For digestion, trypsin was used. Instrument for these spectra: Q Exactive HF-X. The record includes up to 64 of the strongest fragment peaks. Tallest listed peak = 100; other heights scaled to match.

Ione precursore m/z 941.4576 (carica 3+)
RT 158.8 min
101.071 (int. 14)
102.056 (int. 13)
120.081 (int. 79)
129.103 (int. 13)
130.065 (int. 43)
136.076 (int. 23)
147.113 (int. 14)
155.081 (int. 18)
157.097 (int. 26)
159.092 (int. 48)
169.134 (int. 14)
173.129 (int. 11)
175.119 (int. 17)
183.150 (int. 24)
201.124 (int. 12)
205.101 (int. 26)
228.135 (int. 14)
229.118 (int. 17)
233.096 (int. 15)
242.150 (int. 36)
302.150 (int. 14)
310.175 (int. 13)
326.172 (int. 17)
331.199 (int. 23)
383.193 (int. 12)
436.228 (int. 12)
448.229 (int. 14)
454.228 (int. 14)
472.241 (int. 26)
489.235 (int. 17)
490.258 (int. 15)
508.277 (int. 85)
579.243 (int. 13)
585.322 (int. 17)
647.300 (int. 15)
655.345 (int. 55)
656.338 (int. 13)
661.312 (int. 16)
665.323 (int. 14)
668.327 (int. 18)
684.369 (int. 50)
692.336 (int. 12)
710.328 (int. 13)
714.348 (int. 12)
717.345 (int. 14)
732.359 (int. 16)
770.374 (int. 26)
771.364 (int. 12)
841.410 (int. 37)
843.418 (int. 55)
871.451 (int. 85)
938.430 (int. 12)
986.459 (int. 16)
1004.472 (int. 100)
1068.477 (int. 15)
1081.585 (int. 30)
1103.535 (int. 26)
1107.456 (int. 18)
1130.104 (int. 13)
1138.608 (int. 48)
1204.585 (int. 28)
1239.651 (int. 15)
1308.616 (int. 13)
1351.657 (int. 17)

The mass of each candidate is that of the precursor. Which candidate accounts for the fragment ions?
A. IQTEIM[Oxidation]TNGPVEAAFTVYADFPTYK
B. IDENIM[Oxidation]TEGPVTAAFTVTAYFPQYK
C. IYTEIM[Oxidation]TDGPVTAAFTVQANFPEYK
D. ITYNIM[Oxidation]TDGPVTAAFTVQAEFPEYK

A; IQTEIM[Oxidation]TNGPVEAAFTVYADFPTYK.

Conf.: 99%
Explained peaks:
imm. Q: 101.071
imm. E: 102.056
imm. F: 120.081
y1-H2O: 129.103
imm. Y: 136.076
y1: 147.113
internal-GP: 155.081
internal-TV-CO: 173.129
internal-TV: 201.124
internal-VE: 229.118
b2: 242.150
y2: 310.175
b3-NH3: 326.172
internal-GPVE: 383.193
b4-H2O: 454.228
b4: 472.241
y4: 508.277
b5: 585.322
y5: 655.345
b6-H2O: 714.348
b6: 732.359
y6: 770.374
y7: 841.410
b9-H2O: 986.459
b9: 1004.472
y9: 1103.535
y10: 1204.585
y11: 1351.657